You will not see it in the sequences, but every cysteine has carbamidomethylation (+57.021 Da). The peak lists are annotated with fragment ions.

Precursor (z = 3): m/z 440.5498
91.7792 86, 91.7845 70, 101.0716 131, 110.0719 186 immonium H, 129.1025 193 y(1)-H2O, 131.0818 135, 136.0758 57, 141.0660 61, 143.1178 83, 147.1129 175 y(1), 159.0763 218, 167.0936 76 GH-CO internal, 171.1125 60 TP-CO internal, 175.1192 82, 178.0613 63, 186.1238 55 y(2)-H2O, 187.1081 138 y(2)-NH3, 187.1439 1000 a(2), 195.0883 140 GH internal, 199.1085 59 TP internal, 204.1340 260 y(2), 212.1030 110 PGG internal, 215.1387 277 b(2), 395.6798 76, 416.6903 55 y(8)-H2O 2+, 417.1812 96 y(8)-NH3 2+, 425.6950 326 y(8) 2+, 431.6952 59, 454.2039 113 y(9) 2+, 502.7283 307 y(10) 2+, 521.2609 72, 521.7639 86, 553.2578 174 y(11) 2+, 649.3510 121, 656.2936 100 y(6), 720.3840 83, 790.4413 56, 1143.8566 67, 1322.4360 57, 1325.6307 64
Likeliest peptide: TLTPGGHAEHDGK
Est. probability: 99%
Modifications: none
Calculated monoisotopic mass: 1318.6266 Da
Error: +0.8 ppm
Intensity explained: 69%
Backbone bonds with an ion: 7 of 12
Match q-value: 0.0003
Source protein: Cysteine-rich protein 2 (Crip2, Q9DCT8)
Residues: 38-50
Residues the ladder does not order: T1-L2, G6-H7, A8-D11

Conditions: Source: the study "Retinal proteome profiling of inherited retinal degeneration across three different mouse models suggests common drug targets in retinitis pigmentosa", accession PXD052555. Sample source (organism): Mus musculus. Experimental condition: material: retina; genotype: Pde6b rd10 homozygous; health: retinitis pigmentosa model; time: postnatal day 38; setting: dark rearing to postnatal day 28, then cyclic light rearing for 9 days; sex: female. The proteins were cleaved with trypsin. These are HCD spectra acquired on Q Exactive.